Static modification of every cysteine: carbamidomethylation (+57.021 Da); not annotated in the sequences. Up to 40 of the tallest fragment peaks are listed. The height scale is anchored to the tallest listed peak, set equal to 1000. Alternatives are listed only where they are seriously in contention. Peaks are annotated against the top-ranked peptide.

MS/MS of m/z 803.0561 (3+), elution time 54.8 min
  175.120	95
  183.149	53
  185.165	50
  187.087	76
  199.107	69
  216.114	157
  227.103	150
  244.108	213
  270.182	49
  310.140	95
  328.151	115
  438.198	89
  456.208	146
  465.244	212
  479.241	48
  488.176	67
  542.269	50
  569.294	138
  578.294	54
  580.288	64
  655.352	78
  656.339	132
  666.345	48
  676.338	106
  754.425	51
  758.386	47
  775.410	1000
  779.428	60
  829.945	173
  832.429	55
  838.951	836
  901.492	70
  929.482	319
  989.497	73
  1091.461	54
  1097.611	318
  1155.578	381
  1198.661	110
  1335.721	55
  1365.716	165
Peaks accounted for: y14++ 838.951 | y9 1097.611 | b2 244.108 | y14-H2O++ 829.945 | a2 216.114 | y10 1198.661 | y1 175.120 | DPP internal 310.140 | y5 655.352 | y17++ 989.497 | y7 901.492 | WGED internal 488.176 | PPFHT internal 580.288 | y11 1335.721 | y6 754.425 | y4 542.269 | PPFH internal 479.241
Rank 1: GWWGEDPPFHTPVFVLTHER (99%)
Modifications: none; Calculated monoisotopic mass: 2406.1546 Da; Matched intensity: 42%; Bond coverage: 11 of 19; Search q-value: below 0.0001; Protein's organism: Frankia alni

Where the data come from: The material is from Frankia alni ACN14a. Conditions of this sample: strain: ACN14a. The protein sample was treated with trypsin for digestion. Instrument: Q Exactive.